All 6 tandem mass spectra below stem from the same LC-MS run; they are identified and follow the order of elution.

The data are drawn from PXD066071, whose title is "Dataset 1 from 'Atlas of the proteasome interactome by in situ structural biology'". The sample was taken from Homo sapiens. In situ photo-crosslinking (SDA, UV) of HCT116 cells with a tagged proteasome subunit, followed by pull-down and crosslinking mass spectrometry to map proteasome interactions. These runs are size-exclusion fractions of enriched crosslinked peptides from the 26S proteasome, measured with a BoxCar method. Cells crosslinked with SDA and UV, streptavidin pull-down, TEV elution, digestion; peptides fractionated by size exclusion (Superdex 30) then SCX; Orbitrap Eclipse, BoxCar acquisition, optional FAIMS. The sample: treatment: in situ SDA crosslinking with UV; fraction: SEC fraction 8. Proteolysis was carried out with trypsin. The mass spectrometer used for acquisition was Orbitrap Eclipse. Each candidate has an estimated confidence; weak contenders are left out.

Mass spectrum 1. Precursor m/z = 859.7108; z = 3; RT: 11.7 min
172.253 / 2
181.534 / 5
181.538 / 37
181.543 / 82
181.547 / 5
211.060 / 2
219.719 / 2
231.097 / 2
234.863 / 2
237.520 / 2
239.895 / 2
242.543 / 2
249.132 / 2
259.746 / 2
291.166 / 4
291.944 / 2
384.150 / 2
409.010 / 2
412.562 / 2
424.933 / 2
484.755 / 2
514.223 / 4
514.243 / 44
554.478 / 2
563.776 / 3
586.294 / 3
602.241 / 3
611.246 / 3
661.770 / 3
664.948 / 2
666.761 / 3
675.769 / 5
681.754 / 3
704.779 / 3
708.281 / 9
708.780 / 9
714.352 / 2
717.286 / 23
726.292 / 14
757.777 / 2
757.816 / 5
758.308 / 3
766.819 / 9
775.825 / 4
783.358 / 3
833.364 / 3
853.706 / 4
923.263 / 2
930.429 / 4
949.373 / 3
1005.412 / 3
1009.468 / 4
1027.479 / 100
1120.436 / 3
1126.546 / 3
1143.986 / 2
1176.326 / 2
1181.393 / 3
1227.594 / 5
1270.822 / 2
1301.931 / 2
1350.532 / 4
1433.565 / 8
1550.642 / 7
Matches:
  GNTESKTDGDDTETVPSEQSHASGK | 90%
Mods: none
Formula: C101H161N31O48
Organism: Homo sapiens
Measured neutral mass: 2576.111 Da
Residues whose order the peaks leave open: G1-D8, G9-D10, S17-E18, S20-A22, S23-K25
Peak identities: 1027.479 (y10) | 514.243 (y10^2) | 717.286 (b14-H2O^2) | 726.292 (b14^2) | 766.819 (b15-H2O^2) | 1433.565 (b14-H2O) | 1550.642 (b15) | 675.769 (b13^2) | 1227.594 (y12) | 853.706 (prec-H2O^3) | 930.429 (y9) | 1350.532 (b13) | 291.166 (y3) | 775.825 (b15^2) | 1009.468 (y10-H2O) | 666.761 (b13-H2O^2) | 1120.436 (b11) | 611.246 (b12^2) | 602.241 (b12-H2O^2) | 1126.546 (y11) | 563.776 (y11^2) | 833.364 (b8) | 1005.412 (b10) | 586.294 (y6) | 1143.986 (b22^2) | 714.352 (y7) | 384.150 (b4-H2O) | 231.097 (internal TE)

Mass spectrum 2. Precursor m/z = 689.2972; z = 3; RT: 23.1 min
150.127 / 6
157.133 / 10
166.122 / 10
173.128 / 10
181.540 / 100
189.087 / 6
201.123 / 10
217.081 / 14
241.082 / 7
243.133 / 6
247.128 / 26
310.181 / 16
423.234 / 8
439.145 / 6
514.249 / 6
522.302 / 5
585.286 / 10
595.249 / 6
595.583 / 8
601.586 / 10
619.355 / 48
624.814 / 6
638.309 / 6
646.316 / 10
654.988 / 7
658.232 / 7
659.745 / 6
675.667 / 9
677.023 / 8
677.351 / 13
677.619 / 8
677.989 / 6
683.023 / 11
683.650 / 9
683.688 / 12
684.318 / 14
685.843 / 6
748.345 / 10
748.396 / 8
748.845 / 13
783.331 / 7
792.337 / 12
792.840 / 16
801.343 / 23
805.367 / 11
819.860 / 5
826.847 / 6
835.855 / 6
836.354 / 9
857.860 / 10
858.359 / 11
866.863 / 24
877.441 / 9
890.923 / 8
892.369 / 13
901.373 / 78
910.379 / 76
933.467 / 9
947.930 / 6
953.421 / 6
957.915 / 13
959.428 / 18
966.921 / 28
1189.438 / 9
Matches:
  (-17.03)-QESENSC(+57.02)NKEEEPVFTR | 99%
Mods: cyclisation to pyroglutamate on the N-terminus and carbamidomethylation on C7
Formula: C84H128N24O35S
Organism: Homo sapiens
Measured neutral mass: 2064.870 Da
Residues whose order the peaks leave open: Q1-E2, S3-E4, N8-E10, F15-R17
Peak identities: 619.355 (y5) | 310.181 (y5^2) | 748.845 (y12^2 M+1) | 805.367 (y13^2) | 748.345 (y12^2) | 877.441 (y7) | 1189.438 (b10) | 423.234 (y3) | 748.396 (y6) | 658.232 (b6) | 241.082 (b2) | 659.745 (b11^2) | 624.814 (y10^2) | 439.145 (b4-H2O) | 522.302 (y4)

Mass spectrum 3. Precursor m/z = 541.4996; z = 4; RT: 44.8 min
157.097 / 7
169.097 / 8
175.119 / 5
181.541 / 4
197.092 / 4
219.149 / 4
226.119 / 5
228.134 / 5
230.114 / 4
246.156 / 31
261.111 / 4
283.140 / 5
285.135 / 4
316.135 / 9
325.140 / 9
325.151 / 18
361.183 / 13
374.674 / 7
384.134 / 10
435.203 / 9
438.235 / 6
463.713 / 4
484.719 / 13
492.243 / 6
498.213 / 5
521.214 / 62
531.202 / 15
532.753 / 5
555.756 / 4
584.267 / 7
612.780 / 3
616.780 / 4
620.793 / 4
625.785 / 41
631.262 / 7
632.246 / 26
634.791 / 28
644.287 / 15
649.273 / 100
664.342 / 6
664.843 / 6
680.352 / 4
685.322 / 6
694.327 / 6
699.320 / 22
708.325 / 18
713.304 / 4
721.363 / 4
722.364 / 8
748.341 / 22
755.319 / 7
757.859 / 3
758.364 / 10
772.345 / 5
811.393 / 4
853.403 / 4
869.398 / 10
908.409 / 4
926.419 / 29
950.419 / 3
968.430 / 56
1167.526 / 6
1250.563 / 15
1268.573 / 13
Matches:
  GPQLFHMDPSGTFVQC(+57.02)DAR | 99%
Mods: carbamidomethylation on C16
Formula: C93H139N27O29S2
Organism: Homo sapiens
Measured neutral mass: 2161.969 Da
Residues whose order the peaks leave open: G1-Q3, L4-H6, P9-S10
Peak identities: 649.273 (y5) | 521.214 (y4) | 625.785 (b12-H2O^2) | 246.156 (y2) | 926.419 (b8) | 634.791 (b12^2) | 632.246 (y5-NH3) | 699.320 (b13-H2O^2) | 748.341 (y6) | 708.325 (b13^2) | 1250.563 (b12-H2O) | 531.202 (internal FHMD) | 361.183 (y3) | 1268.573 (b12) | 384.134 (internal HMD) | 325.140 (y5^2) | 316.135 (y5-H2O^2) | 374.674 (y6^2) | 631.262 (y5-H2O) | 584.267 (b11^2) | 1167.526 (b11) | 283.140 (b3) | 175.119 (y1) | 226.119 (internal PQ) | 228.134 (internal VQ) | 680.352 (b6) | 811.393 (b7) | 463.713 (b8^2) | 285.135 (internal FH) | 261.111 (y4^2) | 555.756 (b10^2) | 908.409 (b8-H2O) | 757.859 (b14^2) | 950.419 (b17-H2O^2)

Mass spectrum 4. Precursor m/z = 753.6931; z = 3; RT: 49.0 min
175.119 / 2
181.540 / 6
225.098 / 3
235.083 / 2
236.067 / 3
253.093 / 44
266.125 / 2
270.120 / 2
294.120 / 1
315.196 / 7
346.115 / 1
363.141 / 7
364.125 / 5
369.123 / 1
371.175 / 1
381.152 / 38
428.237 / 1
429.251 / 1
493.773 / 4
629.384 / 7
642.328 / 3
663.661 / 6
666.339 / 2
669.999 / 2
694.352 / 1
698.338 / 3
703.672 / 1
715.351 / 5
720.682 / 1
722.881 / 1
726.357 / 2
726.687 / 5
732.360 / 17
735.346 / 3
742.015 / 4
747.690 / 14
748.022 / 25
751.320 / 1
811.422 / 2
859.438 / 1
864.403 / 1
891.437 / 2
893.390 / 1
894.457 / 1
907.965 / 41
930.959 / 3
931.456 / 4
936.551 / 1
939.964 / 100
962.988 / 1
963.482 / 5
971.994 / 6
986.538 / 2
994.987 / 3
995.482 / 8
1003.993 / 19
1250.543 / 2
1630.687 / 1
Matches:
  DHQPC(+57.02)IIFM(+15.99)DEIDAIGGRR | 99%
Mods: carbamidomethylation on C5 and oxidation on M9
Formula: C95H151N29O31S2
Organism: Homo sapiens
Measured neutral mass: 2258.057 Da
Residues whose order the peaks leave open: F8-D10, I12-D13, A14-R18
Peak identities: 939.964 (y16^2) | 253.093 (b2) | 907.965 (y16-CH4SO^2) | 381.152 (b3) | 748.022 (prec-NH3^3) | 1003.993 (y17^2) | 732.360 (prec-CH4SO^3) | 747.690 (prec-H2O^3) | 995.482 (y17-NH3^2) | 315.196 (y6^2) | 629.384 (y6) | 363.141 (b3-H2O) | 971.994 (y17-CH4SO^2) | 715.351 (y18^3) | 364.125 (b3-NH3) | 931.456 (y16-NH3^2) | 493.773 (y9^2) | 994.987 (y17-H2O^2) | 698.338 (y12^2) | 225.098 (a2) | 930.959 (y16-H2O^2) | 986.538 (y9) | 891.437 (y15^2) | 266.125 (internal HQ) | 175.119 (y1) | 235.083 (b2-H2O) | 666.339 (y12-CH4SO^2) | 811.422 (y14^2) | 1630.687 (b13) | 859.438 (y15-CH4SO^2) | 751.320 (b6) | 371.175 (internal PC(+57.02)I) | 428.237 (y4-NH3) | 864.403 (b7) | 429.251 (y8^2)

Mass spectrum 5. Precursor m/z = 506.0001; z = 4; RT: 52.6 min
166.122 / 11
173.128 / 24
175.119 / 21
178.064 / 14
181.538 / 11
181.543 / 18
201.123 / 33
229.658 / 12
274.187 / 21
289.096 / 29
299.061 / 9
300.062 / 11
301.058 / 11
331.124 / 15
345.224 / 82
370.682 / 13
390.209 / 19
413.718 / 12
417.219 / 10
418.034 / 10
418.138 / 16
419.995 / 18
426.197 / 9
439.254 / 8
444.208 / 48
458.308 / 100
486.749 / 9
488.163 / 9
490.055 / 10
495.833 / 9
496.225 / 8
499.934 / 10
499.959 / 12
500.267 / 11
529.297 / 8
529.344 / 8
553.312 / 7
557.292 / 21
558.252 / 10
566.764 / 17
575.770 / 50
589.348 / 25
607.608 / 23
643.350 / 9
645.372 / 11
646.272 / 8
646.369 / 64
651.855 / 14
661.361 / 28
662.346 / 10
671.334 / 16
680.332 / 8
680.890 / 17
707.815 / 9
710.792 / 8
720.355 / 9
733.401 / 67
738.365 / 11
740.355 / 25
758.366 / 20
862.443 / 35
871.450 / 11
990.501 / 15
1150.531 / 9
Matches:
  ISGADINSIC(+57.02)QESGMLAVR | 99%
Mods: carbamidomethylation on C10
Formula: C82H141N25O30S2
Organism: Homo sapiens
Measured neutral mass: 2019.971 Da
Residues whose order the peaks leave open: I1-S2, G3-D5
Peak identities: 458.308 (y4) | 345.224 (y3) | 733.401 (y7) | 646.369 (y6) | 575.770 (y10^2) | 444.208 (b5) | 862.443 (y8) | 201.123 (b2) | 289.096 (internal C(+57.02)Q) | 589.348 (y5) | 740.355 (b8-H2O) | 173.128 (a2) | 274.187 (y2) | 557.292 (b6) | 175.119 (y1) | 758.366 (b8) | 566.764 (y10-H2O^2) | 418.138 (internal C(+57.02)QE) | 671.334 (b7) | 990.501 (y9) | 331.124 (internal SGAD) | 229.658 (y4^2) | 871.450 (b9) | 426.197 (b5-H2O) | 1150.531 (y10) | 486.749 (y9-H2O^2) | 529.297 (a6)

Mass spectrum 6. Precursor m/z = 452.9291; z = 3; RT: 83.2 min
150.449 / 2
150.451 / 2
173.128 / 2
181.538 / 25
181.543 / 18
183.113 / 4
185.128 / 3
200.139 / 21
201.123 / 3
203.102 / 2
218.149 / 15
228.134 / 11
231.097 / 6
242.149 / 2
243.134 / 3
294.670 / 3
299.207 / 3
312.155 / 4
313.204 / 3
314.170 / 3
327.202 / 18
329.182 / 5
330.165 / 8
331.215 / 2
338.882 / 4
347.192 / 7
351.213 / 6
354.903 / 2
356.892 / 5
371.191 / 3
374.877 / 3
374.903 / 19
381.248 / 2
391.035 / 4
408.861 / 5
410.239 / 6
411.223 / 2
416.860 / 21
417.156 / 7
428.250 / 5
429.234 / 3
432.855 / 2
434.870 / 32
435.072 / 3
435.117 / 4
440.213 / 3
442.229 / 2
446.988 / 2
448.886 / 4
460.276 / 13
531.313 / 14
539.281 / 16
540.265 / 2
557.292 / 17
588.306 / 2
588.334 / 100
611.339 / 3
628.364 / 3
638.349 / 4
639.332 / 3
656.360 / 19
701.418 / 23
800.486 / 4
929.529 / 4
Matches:
  NLVTEVLGALEAK | 99%
Mods: none
Formula: C60H105N15O20
Organism: Homo sapiens
Measured neutral mass: 1355.765 Da
Residues whose order the peaks leave open: N1-L2, A12-K13
Peak identities: 588.334 (y6) | 701.418 (y7) | 200.139 (a2) | 656.360 (b6) | 327.202 (b3) | 557.292 (b5) | 539.281 (b5-H2O) | 218.149 (y2) | 531.313 (y5) | 460.276 (y4) | 228.134 (b2) | 330.165 (y3-NH3) | 347.192 (y3) | 410.239 (b4-H2O) | 231.097 (internal TE) | 351.213 (y7^2) | 329.182 (y3-H2O) | 428.250 (b4) | 638.349 (b6-H2O) | 929.529 (y9) | 800.486 (y8) | 201.123 (y2-NH3) | 429.234 (internal VTEV) | 628.364 (a6) | 371.191 (internal GALE) | 243.134 (internal LE) | 185.128 (internal AL) | 314.170 (internal ALE) | 639.332 (b6-NH3) | 299.207 (a3) | 294.670 (y6^2) | 242.149 (internal LGA) | 540.265 (b5-NH3) | 203.102 (internal TE-CO) | 411.223 (b4-NH3)